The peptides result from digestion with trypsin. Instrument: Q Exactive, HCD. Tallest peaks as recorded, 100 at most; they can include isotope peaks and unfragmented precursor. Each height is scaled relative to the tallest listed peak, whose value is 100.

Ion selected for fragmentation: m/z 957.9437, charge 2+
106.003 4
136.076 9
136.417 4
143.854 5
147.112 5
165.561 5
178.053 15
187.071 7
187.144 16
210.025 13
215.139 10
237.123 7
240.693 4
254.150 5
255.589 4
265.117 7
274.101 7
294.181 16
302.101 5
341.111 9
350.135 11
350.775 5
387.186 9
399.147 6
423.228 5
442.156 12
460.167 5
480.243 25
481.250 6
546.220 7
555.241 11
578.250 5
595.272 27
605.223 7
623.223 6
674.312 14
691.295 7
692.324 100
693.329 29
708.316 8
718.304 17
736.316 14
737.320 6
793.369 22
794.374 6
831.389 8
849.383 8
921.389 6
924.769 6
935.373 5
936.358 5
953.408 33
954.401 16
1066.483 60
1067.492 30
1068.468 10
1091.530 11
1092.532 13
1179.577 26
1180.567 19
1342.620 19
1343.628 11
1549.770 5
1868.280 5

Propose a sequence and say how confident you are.
1. LTGDGEYILC(+57.02)TPN(+0.98)GEFK - secure, 99%

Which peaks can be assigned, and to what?
y6	692.324
y9	1066.483
y8	953.408
y9 13C	1067.492
y6 13C	693.329
y5	595.272
y10	1179.577
y4	480.243
y7	793.369
y11	1342.620
b7-18	718.304
y2	294.181
a2	187.144
b7	736.316
y6-18	674.312
y11 13C	1343.628
b6-18	555.241
int GEY	350.135
b2	215.139
Y immonium	136.076
b4	387.186
b8	849.383
b8-18	831.389
a7	708.316
int TGD	274.101
int GE	187.071
int PN(+0.98)GEF	546.220
b7 13C	737.320
y7 13C	794.374
y4 13C	481.250
y8-17	936.358
y3	423.228
int DGE	302.101
y5-17	578.250
b3-18	254.150
y1	147.112

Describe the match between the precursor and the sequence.
Theory gives m/z 957.9431; the error is then +0.6 ppm.

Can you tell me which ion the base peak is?
The peak at m/z 692.324 is assigned to y6, which represents the last 6 residues (PNGEFK), charge 1+.

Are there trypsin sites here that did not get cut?
No, none.